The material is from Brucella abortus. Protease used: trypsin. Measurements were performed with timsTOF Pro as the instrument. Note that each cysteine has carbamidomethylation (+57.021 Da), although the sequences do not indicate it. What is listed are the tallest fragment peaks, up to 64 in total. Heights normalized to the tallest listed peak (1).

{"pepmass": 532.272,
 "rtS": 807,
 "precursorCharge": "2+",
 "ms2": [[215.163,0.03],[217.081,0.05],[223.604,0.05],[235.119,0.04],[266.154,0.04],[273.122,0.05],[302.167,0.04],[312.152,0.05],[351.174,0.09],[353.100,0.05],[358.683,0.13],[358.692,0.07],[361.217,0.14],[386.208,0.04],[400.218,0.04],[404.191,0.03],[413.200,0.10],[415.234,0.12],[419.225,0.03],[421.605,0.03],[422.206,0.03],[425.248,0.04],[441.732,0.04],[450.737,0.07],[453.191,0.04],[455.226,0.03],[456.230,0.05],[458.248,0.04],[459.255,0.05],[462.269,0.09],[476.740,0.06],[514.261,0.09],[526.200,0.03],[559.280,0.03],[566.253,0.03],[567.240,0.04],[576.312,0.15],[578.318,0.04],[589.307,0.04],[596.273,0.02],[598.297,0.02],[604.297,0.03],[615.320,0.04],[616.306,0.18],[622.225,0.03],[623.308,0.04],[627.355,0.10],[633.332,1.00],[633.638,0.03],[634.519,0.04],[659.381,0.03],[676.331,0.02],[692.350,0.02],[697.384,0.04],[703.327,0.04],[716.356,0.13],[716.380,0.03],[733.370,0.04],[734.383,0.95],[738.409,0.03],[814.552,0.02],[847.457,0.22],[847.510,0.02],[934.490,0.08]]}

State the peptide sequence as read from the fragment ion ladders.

Charge 2+ and m/z 532.272 put the neutral mass of the precursor at 1062.529 Da.

Here is the y series, read from the C-terminus and starting from water plus a proton (19.018):
y? 361.217: +342.199 = a mass that would fit R + W
y? 462.269: +101.052 = T
y? 576.312: +114.043 = N
y? 633.332: +57.020 = G
y? 734.383: +101.051 = T
y? 847.457: +113.074 = L/I
y? 934.490: +87.033 = S
Last y -> MH+ (whole peptide): 129.05 = E

Here is the b series, read from the N-terminus and starting from a proton (1.007):
b2 217.081: +216.074 = a mass that would fit D + T, or E + S
b? 703.327: +486.246 = unidentified residues
From the last b ion up to MH+ less water: 342.20 = a mass that would fit R + W

The steps fix ESLTGNT(342.199 Da), where a mass stands for residues that they leave open. Any L could be I.

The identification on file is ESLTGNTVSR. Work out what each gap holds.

The gap of 342.199 is VSR, calculated 342.202.
The peptide's calculated mass is 1062.531 Da.

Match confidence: 0.99
Identified fragments: b2 = 217.081; TGN internal = 273.122; a3 = 302.167; b3-H2O = 312.152; y7-H2O 2+ = 358.692; y3 = 361.217; b4-H2O = 413.200; y8-H2O 2+ = 415.234; y4 = 462.269; y5-NH3 = 559.280; y5 = 576.312; y6-H2O = 615.320; y6-NH3 = 616.306; y6 = 633.332; b7 = 703.327; y7-H2O = 716.380; y7 = 734.383; y8 = 847.457; y9 = 934.490